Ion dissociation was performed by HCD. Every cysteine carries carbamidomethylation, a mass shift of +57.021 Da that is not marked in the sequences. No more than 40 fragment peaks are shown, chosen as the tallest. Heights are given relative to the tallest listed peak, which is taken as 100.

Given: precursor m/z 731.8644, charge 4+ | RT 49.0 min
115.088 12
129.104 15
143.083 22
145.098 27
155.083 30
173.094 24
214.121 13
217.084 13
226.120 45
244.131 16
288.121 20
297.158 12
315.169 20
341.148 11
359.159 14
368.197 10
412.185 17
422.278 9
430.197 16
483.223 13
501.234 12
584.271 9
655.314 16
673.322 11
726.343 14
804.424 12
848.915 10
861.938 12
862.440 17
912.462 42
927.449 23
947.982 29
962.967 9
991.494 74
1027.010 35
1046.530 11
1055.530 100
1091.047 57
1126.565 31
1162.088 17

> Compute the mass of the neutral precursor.
2923.428 Da [(m/z − 1.00728) × 4].

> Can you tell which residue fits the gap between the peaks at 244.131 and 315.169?
Taking the difference yields 71.038, in agreement with alanine (A), residue mass 71.037.

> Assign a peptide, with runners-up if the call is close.
  ATAAASEAAAGASATDEEARDELTEIFKK	0.99

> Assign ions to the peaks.
115.088 [int(AA-CO)], 129.104 [y1-H2O], 143.083 [int(AA)], 145.098 [a2], 155.083 [b2-H2O], 173.094 [b2], 214.121 [int(AAA)], 217.084 [int(SE)], 226.120 [b3-H2O], 244.131 [b3], 288.121 [int(ASE)], 297.158 [b4-H2O], 315.169 [b4], 359.159 [int(AASE)], 368.197 [b5-H2O], 422.278 [y3], 584.271 [b7-H2O], 655.314 [b8-H2O], 673.322 [b8], 726.343 [b9-H2O], 804.424 [y13^2+], 861.938 [y14^2+], 862.440 [y14^2+ 13C], 912.462 [y15^2+], 947.982 [y16^2+], 991.494 [y17^2+], 1027.010 [y18^2+], 1046.530 [y19-H2O^2+], 1055.530 [y19^2+], 1091.047 [y20^2+], 1126.565 [y21^2+], 1162.088 [y22^2+]

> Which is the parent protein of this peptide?
Ubiquitin-associated domain-containing protein 1 (UBAC1, Q9BSL1), residues 252 to 280.

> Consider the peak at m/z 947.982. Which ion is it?
The ion y16^2+ accounts for m/z 947.982: the last 16 residues (ATDEEARDELTEIFKK), charge 2+.